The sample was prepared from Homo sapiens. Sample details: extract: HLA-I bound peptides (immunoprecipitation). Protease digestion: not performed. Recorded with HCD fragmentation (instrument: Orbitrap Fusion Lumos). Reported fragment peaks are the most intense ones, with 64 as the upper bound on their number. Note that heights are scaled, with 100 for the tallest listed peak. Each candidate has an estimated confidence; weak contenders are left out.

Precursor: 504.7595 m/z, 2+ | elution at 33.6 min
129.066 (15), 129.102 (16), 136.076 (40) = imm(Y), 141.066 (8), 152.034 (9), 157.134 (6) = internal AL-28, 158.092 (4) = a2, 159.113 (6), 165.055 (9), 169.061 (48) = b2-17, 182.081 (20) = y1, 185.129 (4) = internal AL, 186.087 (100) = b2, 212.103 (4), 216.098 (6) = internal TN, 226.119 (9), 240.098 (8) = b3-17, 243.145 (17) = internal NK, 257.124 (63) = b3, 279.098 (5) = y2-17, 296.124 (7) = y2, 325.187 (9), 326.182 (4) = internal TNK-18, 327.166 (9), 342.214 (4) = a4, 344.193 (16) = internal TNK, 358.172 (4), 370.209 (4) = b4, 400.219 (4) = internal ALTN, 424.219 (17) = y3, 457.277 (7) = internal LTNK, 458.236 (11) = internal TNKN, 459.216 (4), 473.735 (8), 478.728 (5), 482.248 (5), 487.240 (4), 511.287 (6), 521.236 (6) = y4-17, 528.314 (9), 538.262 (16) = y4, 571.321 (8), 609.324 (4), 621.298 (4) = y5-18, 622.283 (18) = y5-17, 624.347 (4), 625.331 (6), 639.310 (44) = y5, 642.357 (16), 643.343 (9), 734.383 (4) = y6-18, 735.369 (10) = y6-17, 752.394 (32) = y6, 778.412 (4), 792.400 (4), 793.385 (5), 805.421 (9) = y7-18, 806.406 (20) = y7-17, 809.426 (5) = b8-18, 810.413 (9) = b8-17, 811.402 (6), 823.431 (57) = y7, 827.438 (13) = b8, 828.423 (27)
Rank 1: GQALTNKNY
Confidence: 0.99
Modifications: none
Molecular formula: C43H69N13O15
Precursor mass error: +0.8 ppm
Backbone bonds with an ion: 7 of 8
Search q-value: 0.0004
Protein: Ceruloplasmin (CP, P00450)
Residues: 301-309
Taxon: Homo sapiens
Order not fixed by the main ion series: G1-Q2